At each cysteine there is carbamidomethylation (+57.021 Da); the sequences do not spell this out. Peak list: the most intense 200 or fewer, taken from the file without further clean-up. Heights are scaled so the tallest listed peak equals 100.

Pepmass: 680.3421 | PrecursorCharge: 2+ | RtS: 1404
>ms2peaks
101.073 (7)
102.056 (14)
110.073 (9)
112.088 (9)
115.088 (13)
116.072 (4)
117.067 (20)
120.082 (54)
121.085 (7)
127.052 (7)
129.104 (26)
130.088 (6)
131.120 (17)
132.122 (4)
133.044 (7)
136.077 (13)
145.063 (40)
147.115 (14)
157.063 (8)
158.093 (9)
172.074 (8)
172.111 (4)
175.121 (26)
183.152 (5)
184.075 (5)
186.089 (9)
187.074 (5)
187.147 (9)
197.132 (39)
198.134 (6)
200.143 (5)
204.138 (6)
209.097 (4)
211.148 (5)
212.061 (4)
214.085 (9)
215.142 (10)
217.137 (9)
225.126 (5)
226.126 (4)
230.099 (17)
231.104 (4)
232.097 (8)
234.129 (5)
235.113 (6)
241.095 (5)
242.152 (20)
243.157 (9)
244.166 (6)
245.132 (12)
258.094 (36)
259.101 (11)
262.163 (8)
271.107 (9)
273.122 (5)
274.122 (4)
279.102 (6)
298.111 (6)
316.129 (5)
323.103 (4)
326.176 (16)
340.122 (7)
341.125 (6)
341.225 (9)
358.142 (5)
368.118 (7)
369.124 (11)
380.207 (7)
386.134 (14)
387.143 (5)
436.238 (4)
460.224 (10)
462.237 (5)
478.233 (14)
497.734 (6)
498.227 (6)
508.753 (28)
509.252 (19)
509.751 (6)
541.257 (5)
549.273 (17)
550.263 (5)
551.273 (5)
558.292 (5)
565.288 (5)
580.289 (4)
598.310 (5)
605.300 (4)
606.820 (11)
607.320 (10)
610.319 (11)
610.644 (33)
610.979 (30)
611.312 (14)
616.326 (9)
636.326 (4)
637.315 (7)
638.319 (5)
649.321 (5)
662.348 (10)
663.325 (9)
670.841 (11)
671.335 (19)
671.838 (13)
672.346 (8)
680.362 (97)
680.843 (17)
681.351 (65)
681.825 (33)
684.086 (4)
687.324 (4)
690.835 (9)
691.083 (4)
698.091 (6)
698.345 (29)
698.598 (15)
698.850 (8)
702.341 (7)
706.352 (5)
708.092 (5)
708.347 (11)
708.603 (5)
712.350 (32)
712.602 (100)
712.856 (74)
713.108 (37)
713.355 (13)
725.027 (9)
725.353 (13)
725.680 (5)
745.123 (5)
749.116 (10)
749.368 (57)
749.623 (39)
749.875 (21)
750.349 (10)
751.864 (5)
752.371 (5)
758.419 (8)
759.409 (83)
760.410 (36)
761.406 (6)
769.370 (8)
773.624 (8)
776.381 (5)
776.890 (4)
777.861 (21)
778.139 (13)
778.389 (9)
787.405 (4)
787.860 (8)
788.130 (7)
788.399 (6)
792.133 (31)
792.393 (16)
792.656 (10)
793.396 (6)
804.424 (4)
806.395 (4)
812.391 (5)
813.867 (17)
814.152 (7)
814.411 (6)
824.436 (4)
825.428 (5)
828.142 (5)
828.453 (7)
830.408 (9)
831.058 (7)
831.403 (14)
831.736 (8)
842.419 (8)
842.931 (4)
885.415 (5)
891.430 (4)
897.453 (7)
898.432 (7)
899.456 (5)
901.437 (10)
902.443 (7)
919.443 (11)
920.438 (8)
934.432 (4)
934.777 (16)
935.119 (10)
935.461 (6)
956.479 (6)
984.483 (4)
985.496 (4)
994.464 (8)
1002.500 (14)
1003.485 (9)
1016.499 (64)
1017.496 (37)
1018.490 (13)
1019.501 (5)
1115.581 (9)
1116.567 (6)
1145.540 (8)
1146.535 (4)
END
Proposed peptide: LTEPCPLASESR (confidence 0.99)
PTMs: only the fixed ones
Elemental formula: C56H94N16O21S
Calculated mass: 1358.6500 Da
Mass error: +14.4 ppm
Intensity explained: 22%
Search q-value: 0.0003
Protein: GPI-anchor transamidase component PIGT (PIGT, Q969N2)
Protein positions: 268-279
Organism: Homo sapiens
Specificity: one end was not made by the enzyme
Order not fixed by the main ion series: L1-T2, S9-S11
Identified fragments:
m/z 175.121: y1
m/z 478.233: y4
m/z 549.273: y5
m/z 662.348: y6
m/z 759.409: y7
m/z 380.207: y7²⁺
m/z 919.443: y8
m/z 460.224: y8²⁺
m/z 1016.499: y9
m/z 508.753: y9²⁺
m/z 1145.540: y10
m/z 215.142: b2
m/z 158.093: y1-NH3
m/z 901.437: y8-H2O
m/z 197.132: b2-H2O
m/z 326.176: b3-H2O
m/z 187.147: a2
m/z 671.335: parent-H2O²⁺
m/z 102.056: imm. E
m/z 112.088: imm. R-NH3
m/z 133.044: imm. C(cam)
m/z 198.134: b2-H2O+i
m/z 509.252: y9²⁺+i
m/z 509.751: y9²⁺+2i
m/z 671.838: parent-H2O²⁺+i
m/z 760.410: y7+i
m/z 902.443: y8-H2O+i
m/z 920.438: y8+i
m/z 1017.496: y9+i
m/z 1146.535: y10+i

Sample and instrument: organism=Homo sapiens. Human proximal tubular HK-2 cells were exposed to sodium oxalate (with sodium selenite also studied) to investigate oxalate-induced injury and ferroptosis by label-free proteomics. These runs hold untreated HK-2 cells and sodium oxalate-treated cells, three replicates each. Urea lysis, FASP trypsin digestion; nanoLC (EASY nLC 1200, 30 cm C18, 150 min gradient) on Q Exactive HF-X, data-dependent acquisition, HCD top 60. Recorded for this sample: strain: HK-2; material: cells. The proteins underwent trypsin digestion. Tandem mass spectra were obtained by HCD.